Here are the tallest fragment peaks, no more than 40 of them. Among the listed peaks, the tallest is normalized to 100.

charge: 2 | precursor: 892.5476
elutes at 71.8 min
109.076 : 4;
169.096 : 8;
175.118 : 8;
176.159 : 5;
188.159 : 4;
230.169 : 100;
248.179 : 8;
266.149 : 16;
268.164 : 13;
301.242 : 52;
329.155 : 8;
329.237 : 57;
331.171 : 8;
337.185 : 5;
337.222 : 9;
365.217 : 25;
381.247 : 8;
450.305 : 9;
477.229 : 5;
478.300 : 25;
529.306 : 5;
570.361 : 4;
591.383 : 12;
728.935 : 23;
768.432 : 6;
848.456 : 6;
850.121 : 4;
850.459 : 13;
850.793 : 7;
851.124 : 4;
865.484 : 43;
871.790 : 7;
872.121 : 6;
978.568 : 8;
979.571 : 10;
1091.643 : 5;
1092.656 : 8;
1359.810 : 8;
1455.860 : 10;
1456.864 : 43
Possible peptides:
  (tmt)-VPPAVIIPPAAPLSGR - 90%
Mods: a TMT 6/10/11-plex tag on the N-terminus; Elemental formula: C81[13C]4H143N20[15N]O20; Mass error: -6.5 ppm; Share of listed intensity explained: 68%; Backbone bonds with an ion: 7 of 15; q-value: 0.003; Organism: Mus musculus; Neutral mass: 1783.081 Da; Stretches of unproven order: P2-V5, P9-A11, P12-G15
Fragment annotation: 230.169 intact tag, 329.237 b1, 301.242 a1, 865.484 y9, 365.217 internal PPAV, 478.300 internal PPAVI, 266.149 internal PPA, 268.164 internal PAV, 591.383 internal PPAVII, 1455.860 y15, 979.571 y10 iso1, 175.118 y1, 978.568 y10, 381.247 internal PAVI, 848.456 y9-NH3, 768.432 y8, 529.306 y5, 337.185 internal PPAA, 1091.643 y11

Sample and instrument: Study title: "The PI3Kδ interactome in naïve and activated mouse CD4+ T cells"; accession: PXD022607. This one is from Mus musculus. The protein sample was treated with trypsin for digestion. Acquired on Q Exactive Plus with HCD.